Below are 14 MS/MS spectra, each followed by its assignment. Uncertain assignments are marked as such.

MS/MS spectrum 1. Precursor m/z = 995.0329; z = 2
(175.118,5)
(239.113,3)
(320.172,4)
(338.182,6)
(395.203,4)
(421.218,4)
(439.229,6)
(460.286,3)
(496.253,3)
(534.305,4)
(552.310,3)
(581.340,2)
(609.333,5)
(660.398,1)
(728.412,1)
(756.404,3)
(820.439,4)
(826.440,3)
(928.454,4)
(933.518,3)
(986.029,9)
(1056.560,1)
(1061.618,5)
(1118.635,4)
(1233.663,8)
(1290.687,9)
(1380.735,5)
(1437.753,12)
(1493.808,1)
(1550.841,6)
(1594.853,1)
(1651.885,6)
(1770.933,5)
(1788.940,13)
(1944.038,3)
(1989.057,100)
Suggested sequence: SLHTLFGD(cam)KLC(cam)TVATLR 70%; alternatively SLHTLFGDK(cam)LC(cam)TVATLR 5%
The doubt is over which residue is modified.
Assigned peaks for the leading candidate: precursor 1989.057, y(15) 1788.940, y(12) 1437.753, precursor-H2O 2+ 986.029, y(11) 1290.687, y(10) 1233.663, y(13) 1550.841, y(14) 1651.885, b(3) 338.182, b(4) 439.229, y(15)-H2O 1770.933, y(1) 175.118, y(9) 1061.618, b(4)-H2O 421.218, b(5)-H2O 534.305, b(3)-H2O 320.172, b(8) 928.454, y(7) 820.439, b(7) 756.404, b(5) 552.310, y(8) 933.518, internal HT 239.113, y(4) 460.286, y(14) 2+ 826.440, b(9) 1056.560, y(6) 660.398, a(7) 728.412

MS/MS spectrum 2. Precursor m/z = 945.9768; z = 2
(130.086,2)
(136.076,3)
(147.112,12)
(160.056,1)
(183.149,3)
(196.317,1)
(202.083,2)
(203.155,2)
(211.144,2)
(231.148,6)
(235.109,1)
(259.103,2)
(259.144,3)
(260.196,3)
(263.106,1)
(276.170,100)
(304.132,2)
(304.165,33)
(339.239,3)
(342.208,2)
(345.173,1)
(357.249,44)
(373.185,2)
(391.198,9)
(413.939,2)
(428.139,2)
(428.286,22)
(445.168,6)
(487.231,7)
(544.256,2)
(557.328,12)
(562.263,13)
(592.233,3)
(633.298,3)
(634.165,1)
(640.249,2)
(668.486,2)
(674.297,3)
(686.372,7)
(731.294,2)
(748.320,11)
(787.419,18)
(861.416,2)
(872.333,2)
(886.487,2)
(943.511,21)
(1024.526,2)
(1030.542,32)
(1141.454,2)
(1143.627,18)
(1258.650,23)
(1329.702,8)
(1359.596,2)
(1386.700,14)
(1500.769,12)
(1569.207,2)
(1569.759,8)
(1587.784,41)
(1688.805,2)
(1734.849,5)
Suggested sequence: (cam)-VFSNGADLSGVTEEAPLK 50%
Assigned peaks: a(2) 276.170, y(3) 357.249, y(16) 1587.784, b(2) 304.165, y(10) 1030.542, y(12) 1258.650, y(4) 428.286, y(9) 943.511, y(7) 787.419, y(11) 1143.627, y(14) 1386.700, b(5) 562.263, y(1) 147.112, y(15) 1500.769, y(5) 557.328, b(7) 748.320, b(3) 391.198, y(13) 1329.702, y(16)-H2O 1569.759, y(6) 686.372, b(4)-H2O 487.231, y(17) 1734.849, internal PL-CO 183.149, b(6) 633.298, y(3)-H2O 339.239, y(2) 260.196, internal PL 211.144, b(3)-H2O 373.185, internal SNG 259.103, y(1)-NH3 130.086, b(5)-H2O 544.256, y(8) 886.487, b(8) 861.416, internal SN 202.083, b(7)-NH3 731.294, internal FS 235.109

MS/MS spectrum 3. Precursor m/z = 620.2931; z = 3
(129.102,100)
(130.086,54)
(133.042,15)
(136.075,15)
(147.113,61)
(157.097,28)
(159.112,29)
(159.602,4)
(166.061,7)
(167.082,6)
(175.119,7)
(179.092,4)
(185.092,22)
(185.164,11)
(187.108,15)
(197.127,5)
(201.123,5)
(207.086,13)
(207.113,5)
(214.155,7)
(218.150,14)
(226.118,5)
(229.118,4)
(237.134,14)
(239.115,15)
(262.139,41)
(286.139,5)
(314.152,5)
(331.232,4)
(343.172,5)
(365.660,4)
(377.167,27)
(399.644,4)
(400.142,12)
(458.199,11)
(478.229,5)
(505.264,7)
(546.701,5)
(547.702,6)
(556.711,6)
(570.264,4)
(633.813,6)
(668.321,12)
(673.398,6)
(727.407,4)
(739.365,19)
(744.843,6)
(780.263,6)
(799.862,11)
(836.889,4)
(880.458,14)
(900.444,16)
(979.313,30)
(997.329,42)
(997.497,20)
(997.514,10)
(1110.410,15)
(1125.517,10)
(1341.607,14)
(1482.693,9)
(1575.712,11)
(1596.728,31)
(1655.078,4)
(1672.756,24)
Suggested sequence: VSPSFSQNC(cam)LAYKN(deam)DK 99%
Calculated mass: 1857.8567 Da
Precursor error: +0.4 ppm
Intensity explained: 50%
Assigned peaks: y(1)-H2O 129.102, y(1) 147.113, y(1)-NH3 130.086, y(2) 262.139, a(2) 159.112, y(3) 377.167, y(14) 1672.756, y(6) 739.365, Imm-C(cam) 133.042, Imm-Y 136.075, b(2) 187.108, y(11) 1341.607, y(5) 668.321, y(13) 1575.712, b(13) 1482.693, y(4) 505.264, y(12) 2+ 744.843, internal AYKN(deam) 478.229, y(14) 2+ 836.889

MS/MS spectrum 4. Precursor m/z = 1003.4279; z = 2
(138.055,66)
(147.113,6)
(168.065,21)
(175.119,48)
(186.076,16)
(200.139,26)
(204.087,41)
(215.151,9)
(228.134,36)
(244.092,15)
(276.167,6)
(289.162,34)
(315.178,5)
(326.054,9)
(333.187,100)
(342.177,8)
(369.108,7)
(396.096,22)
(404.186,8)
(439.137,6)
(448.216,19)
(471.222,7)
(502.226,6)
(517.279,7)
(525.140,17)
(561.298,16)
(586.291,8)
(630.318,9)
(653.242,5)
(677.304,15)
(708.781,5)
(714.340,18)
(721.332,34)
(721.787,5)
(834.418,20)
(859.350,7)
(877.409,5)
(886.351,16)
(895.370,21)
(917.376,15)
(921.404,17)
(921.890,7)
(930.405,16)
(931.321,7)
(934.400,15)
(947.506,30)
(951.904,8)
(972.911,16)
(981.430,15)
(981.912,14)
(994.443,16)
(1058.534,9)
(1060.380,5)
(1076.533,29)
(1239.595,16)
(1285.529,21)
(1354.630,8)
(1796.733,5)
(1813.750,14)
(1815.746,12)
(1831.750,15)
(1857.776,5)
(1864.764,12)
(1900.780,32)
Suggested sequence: NLNEKDYELLC(cam)LDGTR, carrying an iron(III) ion in place of three protons (+52.911 Da) at an undetermined site 90%
Assigned peaks: y(3) 333.187, y(1) 175.119, b(2) 228.134, y(6) 721.332, y(8) 947.506, y(9) 1076.533, a(2) 200.139, b(10) 1285.529, y(7) 834.418, y(4) 448.216, y(5) 561.298, y(10) 1239.595, b(15) 1831.750, b(15)-H2O 1813.750, y(9)-H2O 1058.534, y(11) 1354.630, b(3) 342.177, y(2) 276.167, y(3)-H2O 315.178

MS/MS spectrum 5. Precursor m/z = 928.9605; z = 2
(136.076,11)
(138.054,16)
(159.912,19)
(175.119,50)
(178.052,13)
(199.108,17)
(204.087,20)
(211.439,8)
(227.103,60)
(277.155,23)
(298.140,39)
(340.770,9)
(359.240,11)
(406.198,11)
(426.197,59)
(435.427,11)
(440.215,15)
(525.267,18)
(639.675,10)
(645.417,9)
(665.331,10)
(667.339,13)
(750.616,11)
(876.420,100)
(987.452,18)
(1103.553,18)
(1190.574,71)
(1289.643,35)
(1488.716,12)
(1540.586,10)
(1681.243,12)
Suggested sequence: AAPEAQVSVQPNFQQDK 90%
Calculated mass: 1855.9064 Da
Precursor error: +0.0 ppm
Intensity explained: 55%
Assigned peaks: y(7) 876.420, y(10) 1190.574, internal PEAQ 426.197, internal APE 298.140, y(11) 1289.643, y(8)-NH3 987.452, y(9) 1103.553, internal PEAQV 525.267, b(5) 440.215, b(7) 667.339, y(13) 1488.716, y(5) 665.331

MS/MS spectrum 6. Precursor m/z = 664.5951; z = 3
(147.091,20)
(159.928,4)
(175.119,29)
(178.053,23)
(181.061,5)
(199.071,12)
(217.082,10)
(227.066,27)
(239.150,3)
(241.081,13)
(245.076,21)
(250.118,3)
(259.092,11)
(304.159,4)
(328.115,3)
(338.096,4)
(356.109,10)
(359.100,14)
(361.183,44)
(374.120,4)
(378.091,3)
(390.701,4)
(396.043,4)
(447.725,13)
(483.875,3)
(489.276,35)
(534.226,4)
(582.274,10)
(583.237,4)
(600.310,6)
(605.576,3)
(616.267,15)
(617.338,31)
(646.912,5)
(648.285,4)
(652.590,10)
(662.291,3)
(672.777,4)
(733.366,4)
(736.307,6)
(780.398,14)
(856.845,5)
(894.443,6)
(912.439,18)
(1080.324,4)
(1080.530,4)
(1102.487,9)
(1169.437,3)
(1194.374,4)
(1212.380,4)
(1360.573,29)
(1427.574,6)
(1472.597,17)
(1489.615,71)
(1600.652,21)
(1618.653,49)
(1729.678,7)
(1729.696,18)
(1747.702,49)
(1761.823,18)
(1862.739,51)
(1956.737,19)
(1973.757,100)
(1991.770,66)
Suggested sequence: EDEEEEEGENYQKGER plus a sodium ion in place of a proton (+21.982 Da), site not determined 90%
Assigned peaks: y(12) 1489.615, precursor 1991.770, y(15) 1862.739, y(13) 1618.653, y(14) 1747.702, y(3) 361.183, y(4) 489.276, y(5) 617.338, y(11) 1360.573, y(1) 175.119, b(2)-H2O 227.066, b(2) 245.076, y(13)-H2O 1600.652, y(14)-H2O 1729.696, y(12)-NH3 1472.597, y(10) 2+ 616.267, y(6) 780.398, y(7) 2+ 447.725, internal EE-H2O 241.081, internal EE 259.092, b(3)-H2O 356.109, a(2) 217.082, y(9) 1102.487, y(7) 894.443, y(12)-H2O 2+ 736.307, y(5)-NH3 600.310, y(2) 304.159, b(9)-H2O 1080.324, b(10)-H2O 1194.374, internal EGE(na) 338.096, y(6) 2+ 390.701, b(10) 1212.380, b(3) 374.120, y(14) 3+ 583.237

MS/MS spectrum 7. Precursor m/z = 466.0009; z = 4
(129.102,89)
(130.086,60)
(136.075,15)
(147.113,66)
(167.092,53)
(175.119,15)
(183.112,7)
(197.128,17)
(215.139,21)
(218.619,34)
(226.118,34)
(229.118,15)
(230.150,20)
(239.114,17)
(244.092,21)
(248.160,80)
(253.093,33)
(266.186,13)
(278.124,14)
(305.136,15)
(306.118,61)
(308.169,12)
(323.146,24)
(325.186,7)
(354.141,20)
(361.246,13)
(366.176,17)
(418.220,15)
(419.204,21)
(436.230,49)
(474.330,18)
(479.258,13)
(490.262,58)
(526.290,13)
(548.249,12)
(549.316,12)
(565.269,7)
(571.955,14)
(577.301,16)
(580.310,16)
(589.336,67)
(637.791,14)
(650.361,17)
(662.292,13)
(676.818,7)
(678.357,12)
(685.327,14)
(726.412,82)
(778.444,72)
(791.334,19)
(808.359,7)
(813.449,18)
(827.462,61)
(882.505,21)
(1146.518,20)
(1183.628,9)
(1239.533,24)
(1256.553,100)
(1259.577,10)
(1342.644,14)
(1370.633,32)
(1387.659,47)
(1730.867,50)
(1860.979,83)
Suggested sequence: (cam)-LQHLENELTHDIITK 55%; alternatively LQH(cam)LENELTHDIITK 20%
The doubt is over which residue is modified.
Assigned peaks for the leading candidate: y(1)-H2O 129.102, precursor 1860.979, y(6) 726.412, y(2) 248.160, y(1) 147.113, y(7) 827.462, y(1)-NH3 130.086, b(3) 436.230, b(11) 1387.659, b(3) 2+ 218.619, b(11)-NH3 1370.633, b(3)-NH3 419.204, internal THD 354.141, y(2)-H2O 230.150, y(4) 474.330, internal HDI 366.176, a(5) 650.361, b(3)-H2O 418.220, b(11)-H2O 2+ 685.327, internal HDII 479.258, y(9)-H2O 2+ 526.290, y(3) 361.246, b(5) 678.357, b(4) 549.316, y(10) 1183.628

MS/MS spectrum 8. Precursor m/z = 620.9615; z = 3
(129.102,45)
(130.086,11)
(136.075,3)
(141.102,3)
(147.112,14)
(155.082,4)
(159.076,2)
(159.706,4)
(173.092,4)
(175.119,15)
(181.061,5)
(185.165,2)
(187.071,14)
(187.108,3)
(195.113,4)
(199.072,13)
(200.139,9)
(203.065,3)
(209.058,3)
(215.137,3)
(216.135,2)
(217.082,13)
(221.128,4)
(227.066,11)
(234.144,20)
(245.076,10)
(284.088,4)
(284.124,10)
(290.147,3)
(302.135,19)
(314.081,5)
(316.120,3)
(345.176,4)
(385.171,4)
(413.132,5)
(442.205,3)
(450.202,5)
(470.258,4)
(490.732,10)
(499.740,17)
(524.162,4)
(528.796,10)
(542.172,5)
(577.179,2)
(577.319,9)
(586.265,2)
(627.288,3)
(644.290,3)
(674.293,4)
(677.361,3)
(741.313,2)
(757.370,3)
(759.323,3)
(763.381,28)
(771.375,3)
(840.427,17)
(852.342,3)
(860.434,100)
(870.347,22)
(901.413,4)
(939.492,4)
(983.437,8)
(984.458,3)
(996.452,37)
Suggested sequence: EN(deam)GEEAKELPGETLESK 90%
Calculated mass: 1859.8636 Da
Precursor error: -0.5 ppm
Intensity explained: 60%
Assigned peaks: y(8) 860.434, y(1)-H2O 129.102, y(7) 763.381, b(8)-H2O 870.347, y(2) 234.144, internal GE 187.071, y(1) 147.112, a(2) 217.082, y(1)-NH3 130.086, b(2)-H2O 227.066, b(2) 245.076, internal PGE 284.124, y(5) 577.319, internal AK 200.139, b(9)-H2O 983.437, b(4)-H2O 413.132, b(5)-H2O 542.172, internal PG 155.082, y(3)-H2O 345.176, internal PGET 385.171, b(3)-H2O 284.088, y(3)-H2O 2+ 173.092, internal TL 215.137, y(2)-H2O 216.135, internal GE-CO 159.076

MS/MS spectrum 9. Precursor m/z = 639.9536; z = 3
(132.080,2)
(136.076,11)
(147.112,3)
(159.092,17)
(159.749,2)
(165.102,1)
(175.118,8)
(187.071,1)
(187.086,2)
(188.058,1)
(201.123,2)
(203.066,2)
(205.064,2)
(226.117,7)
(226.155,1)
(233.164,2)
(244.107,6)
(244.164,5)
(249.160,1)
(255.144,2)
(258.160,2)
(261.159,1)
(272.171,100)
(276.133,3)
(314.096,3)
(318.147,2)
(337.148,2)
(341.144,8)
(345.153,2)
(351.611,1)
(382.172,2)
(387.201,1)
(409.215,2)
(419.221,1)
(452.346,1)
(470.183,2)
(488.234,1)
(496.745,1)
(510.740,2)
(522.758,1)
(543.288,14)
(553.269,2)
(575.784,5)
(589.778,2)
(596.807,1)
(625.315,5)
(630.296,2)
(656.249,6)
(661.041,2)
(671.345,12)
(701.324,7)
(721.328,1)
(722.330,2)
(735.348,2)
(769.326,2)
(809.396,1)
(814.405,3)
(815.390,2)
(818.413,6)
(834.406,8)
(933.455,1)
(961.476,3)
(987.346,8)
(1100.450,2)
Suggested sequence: N(deam)SEPQDEGELFQGVDPR 95%
Calculated mass: 1916.8388 Da
Precursor error: +0.1 ppm
Intensity explained: 58%
Assigned peaks: y(2) 272.171, y(5) 543.288, y(6) 671.345, b(9) 987.346, y(1) 175.118, internal PQD 341.144, internal PQ 226.117, internal PQDEGE 656.249, y(7) 818.413, internal FQ 276.133, b(3)-H2O 314.096, internal LF-CO 233.164, y(2)-NH3 255.144, b(2) 203.066, y(3) 387.201, internal LF 261.159, internal EG 187.071

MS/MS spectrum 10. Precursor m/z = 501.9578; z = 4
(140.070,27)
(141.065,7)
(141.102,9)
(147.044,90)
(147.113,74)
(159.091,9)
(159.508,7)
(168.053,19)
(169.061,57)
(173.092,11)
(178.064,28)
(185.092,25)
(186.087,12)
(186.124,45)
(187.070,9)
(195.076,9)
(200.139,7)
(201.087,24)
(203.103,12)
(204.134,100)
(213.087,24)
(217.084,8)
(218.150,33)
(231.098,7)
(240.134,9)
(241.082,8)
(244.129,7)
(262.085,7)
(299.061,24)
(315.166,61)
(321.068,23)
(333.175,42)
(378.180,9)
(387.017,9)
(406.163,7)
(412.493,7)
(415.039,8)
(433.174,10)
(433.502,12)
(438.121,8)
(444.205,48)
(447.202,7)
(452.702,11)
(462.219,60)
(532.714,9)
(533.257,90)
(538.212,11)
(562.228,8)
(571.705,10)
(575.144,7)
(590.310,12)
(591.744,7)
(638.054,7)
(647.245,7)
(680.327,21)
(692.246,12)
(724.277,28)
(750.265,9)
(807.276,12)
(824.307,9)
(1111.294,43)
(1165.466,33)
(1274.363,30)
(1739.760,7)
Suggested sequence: C(cam)C(cam)K(cam)ADDKETC(cam)FAEEGK 40%; alternatively (cam)-C(cam)C(cam)KADDKETC(cam)FAEEGK 20%; alternatively C(cam)C(cam)KAD(cam)DKETC(cam)FAEEGK 15%
The doubt is over which residue is modified.
Assigned peaks for the leading candidate: y(2) 204.134, y(5) 533.257, y(1) 147.113, y(3)-H2O 315.166, y(4) 462.219, y(4)-H2O 444.205, y(2)-H2O 186.124, y(3) 333.175, b(9) 1165.466, internal AE 201.087, internal ET-H2O 213.087, b(2) 321.068, y(6) 680.327, b(5) 692.246, internal ET-CO 203.103, b(6) 807.276, internal AE-CO 173.092, b(8) 2+ 532.714, internal AD 187.070, internal ET 231.098, internal TC(cam) 262.085, internal DK 244.129

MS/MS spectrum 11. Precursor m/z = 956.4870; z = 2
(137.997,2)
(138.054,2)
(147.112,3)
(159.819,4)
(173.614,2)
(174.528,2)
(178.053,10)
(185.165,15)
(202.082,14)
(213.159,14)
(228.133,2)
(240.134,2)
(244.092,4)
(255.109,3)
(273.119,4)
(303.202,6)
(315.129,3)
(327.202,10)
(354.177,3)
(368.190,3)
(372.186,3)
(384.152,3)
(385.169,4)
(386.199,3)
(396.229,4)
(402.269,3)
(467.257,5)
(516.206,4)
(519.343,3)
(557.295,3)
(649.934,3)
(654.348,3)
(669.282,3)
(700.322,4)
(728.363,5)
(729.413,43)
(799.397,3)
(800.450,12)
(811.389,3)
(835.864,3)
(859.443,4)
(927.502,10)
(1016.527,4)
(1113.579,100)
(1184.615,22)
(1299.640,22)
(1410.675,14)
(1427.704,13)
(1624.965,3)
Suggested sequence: VINSAQDAPSEAPTEVGVK 99%
Calculated mass: 1910.9585 Da
Precursor error: +0.5 ppm
Intensity explained: 80%
Assigned peaks: y(11) 1113.579, y(7) 729.413, y(12) 1184.615, y(13) 1299.640, a(2) 185.165, internal NS 202.082, b(2) 213.159, y(14)-NH3 1410.675, y(14) 1427.704, y(8) 800.450, b(3) 327.202, y(3) 303.202, b(5)-H2O 467.257, b(7) 728.363, internal NSA 273.119, y(10) 1016.527, b(4)-H2O 396.229, internal QD 244.092, internal APSE 385.169, y(11) 2+ 557.295, y(4) 402.269, internal AQD 315.129, internal NSA-H2O 255.109, b(8) 799.397, y(1) 147.112, internal IN 228.133

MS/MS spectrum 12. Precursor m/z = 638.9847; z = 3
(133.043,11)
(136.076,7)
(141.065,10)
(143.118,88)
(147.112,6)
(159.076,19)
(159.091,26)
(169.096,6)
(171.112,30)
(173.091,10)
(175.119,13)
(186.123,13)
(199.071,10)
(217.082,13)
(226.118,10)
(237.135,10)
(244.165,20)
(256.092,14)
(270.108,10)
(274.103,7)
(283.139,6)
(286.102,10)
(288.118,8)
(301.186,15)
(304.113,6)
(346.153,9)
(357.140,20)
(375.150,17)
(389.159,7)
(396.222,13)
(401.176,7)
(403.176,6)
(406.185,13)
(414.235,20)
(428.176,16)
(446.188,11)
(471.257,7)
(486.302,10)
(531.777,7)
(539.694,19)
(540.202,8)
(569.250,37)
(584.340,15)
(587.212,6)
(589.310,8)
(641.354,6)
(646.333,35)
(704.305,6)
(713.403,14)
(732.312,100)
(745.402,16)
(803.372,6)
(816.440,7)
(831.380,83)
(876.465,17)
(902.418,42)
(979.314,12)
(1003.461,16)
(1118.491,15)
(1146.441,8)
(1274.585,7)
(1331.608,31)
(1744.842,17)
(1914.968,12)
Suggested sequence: AVGDKLPEC(cam)EAVC(cam)GK(cam)PK 65%; alternatively AVGDKLPEC(cam)EAVC(cam)GKPK(cam) 5%
The doubt is over which residue is modified.
Assigned peaks for the leading candidate: a(2) 143.118, y(5) 646.333, y(11) 1331.608, b(2) 171.112, y(2) 244.165, internal GDKL 414.235, y(15) 1744.842, y(6) 745.402, b(6) 584.340, Imm-C(cam) 133.043, y(4) 486.302, y(7) 816.440, b(5) 471.257, internal PEC(cam)EA 587.212, y(1) 147.112, internal C(cam)GK(cam) 403.176

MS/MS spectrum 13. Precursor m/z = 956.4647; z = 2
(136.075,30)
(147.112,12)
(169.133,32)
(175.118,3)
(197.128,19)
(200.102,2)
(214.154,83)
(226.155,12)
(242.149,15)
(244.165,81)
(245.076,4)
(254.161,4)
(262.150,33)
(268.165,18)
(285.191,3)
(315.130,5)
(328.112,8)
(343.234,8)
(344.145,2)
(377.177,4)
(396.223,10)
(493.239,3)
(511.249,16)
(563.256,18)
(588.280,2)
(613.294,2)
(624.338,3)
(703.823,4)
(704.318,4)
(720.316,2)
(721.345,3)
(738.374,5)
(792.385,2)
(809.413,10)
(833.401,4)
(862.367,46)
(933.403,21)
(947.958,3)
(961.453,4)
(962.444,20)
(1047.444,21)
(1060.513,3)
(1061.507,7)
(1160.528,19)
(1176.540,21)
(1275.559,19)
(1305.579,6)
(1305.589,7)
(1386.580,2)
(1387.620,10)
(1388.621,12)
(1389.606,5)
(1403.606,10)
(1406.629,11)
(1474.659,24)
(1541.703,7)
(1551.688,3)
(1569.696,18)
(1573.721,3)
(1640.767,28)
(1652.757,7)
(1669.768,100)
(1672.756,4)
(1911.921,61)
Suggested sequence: (cam)-AIPVAQDLNAPSDWDSR 70%
Assigned peaks: a(2) 214.154, precursor 1911.921, y(7) 862.367, y(2) 262.150, y(13) 1474.659, y(9) 1047.444, y(8) 933.403, y(10) 1160.528, y(11) 1275.559, internal PVA 268.165, y(4) 563.256, internal PVAQD 511.249, b(2) 242.149, internal PVAQ 396.223, y(12) 1403.606, y(15)-H2O 1652.757, internal AQD 315.130, y(3) 377.177, internal PVAQDL 624.338, y(1) 175.118, y(14) 1573.721, y(12)-NH3 1386.580

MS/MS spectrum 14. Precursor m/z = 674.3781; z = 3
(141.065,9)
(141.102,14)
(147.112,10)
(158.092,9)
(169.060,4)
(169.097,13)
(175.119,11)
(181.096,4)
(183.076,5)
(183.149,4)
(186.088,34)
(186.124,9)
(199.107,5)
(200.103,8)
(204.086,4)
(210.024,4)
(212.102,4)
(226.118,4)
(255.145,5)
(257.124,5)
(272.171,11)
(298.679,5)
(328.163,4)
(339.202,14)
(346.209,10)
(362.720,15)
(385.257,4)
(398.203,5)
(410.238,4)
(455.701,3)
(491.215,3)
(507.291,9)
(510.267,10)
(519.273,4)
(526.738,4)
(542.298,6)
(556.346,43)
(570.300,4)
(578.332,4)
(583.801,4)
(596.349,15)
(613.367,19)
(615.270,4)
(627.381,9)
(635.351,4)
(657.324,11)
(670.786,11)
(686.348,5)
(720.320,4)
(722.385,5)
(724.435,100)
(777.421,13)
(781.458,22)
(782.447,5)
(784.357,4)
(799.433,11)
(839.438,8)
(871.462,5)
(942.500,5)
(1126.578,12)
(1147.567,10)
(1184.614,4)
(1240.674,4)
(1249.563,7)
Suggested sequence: ANAGK(cam)PKDPTFIPAPIQAK 35%; alternatively ANAGKPK(cam)DPTFIPAPIQAK 25%; alternatively ANAGKPKD(cam)PTFIPAPIQAK 10%
The doubt is over which residue is modified.
Assigned peaks for the leading candidate: y(7) 724.435, y(5) 556.346, b(2) 186.088, y(7) 2+ 362.720, internal PA-CO 141.102, internal PIQ 339.202, internal PA 169.097, y(3) 346.209, b(10)-H2O 2+ 510.267, y(1) 147.112, internal PAPIQ 507.291, a(2) 158.092, y(6) 627.381, b(8) 839.438, internal QA 200.103, internal PKDPTF 686.348, b(3) 257.124, internal PT 199.107, internal PAPIQA 578.332, b(2)-NH3 169.060, b(11)-H2O 2+ 583.801, b(10) 2+ 519.273, internal PT-H2O 181.096, internal APIQ 410.238, b(11) 1184.614

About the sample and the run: The sample originates from Homo sapiens. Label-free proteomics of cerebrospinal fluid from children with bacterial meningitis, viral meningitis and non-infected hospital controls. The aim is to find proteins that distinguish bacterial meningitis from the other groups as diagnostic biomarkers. Digestion protease: trypsin. MS/MS acquired on Q Exactive. Charge deconvolution was applied to those fragments whose charge was readable.